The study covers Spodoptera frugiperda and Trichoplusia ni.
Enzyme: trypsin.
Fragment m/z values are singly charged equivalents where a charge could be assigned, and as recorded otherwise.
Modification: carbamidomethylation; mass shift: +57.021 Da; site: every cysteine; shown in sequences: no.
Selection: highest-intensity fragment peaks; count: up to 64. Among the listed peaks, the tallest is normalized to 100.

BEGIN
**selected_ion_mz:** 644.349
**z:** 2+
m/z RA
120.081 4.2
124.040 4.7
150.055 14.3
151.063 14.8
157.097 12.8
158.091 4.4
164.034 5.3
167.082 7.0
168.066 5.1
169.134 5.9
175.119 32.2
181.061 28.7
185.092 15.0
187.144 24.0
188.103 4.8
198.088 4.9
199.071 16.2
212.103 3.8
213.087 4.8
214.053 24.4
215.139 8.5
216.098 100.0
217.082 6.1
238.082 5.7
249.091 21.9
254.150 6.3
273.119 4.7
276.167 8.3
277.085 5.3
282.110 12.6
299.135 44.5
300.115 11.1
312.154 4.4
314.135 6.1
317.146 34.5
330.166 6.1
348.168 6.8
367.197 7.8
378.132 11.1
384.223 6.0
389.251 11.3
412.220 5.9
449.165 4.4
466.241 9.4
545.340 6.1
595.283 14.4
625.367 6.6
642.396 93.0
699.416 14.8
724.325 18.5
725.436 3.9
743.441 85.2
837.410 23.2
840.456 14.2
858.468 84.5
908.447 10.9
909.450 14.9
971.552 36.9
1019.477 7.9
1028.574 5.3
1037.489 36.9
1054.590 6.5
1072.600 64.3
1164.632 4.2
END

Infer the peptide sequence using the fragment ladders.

Precursor neutral mass is 1286.683 Da (m/z 644.349, charge state 2+).

y series, reading in from the C-terminus, initial value water plus a proton (19.018):
y1 175.119: +156.101 = R
y2 276.167: +101.048 = T
y3 389.251: +113.084 = L/I
y ion 545.340: +156.089 = tentatively R, or G + V, order unknown
y ion 642.396: +97.056 = P
y ion 743.441: +101.045 = T
y ion 858.468: +115.027 = D
y ion 971.552: +113.084 = L/I
y ion 1072.600: +101.048 = T
Delta mass, final y ion to intact peptide (MH+): 215.09 = tentatively N + T, or Q + S, order unknown

Stepping through the b ions from the N-terminus, beginning from a proton (1.007):
b2 216.098: +215.091 = tentatively N + T, or Q + S, order unknown
b3 317.146: +101.048 = T

What the steps support is [215.091 Da]TLDTP[156.089 Da]LTR; they leave the rest open. Any L could be I.

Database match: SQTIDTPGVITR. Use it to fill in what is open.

215.091: SQ, 215.091 by calculation
156.089: GV, 156.090 by calculation
The peptide's calculated mass is 1286.683 Da.

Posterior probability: 99%
Explained peaks: 175.119 -> y1+, 276.167 -> y2+, 389.251 -> y3+, 545.340 -> y5+, 642.396 -> y6+, 743.441 -> y7+, 858.468 -> y8+, 971.552 -> y9+, 1072.600 -> y10+, 216.098 -> b2+, 317.146 -> b3+, 158.091 -> y1-NH3+, 625.367 -> y6-NH3+, 725.436 -> y7-H2O+, 840.456 -> y8-H2O+, 1054.590 -> y10-H2O+, 198.088 -> b2-H2O+, 199.071 -> b2-NH3+, 299.135 -> b3-H2O+, 412.220 -> b4-H2O+, 188.103 -> a2+, 157.097 -> GV internal, 187.144 -> TI-CO internal, 215.139 -> TI internal, 217.082 -> DT internal, 254.150 -> PGV internal, 312.154 -> TID-H2O internal, 314.135 -> DTP internal, 330.166 -> TID internal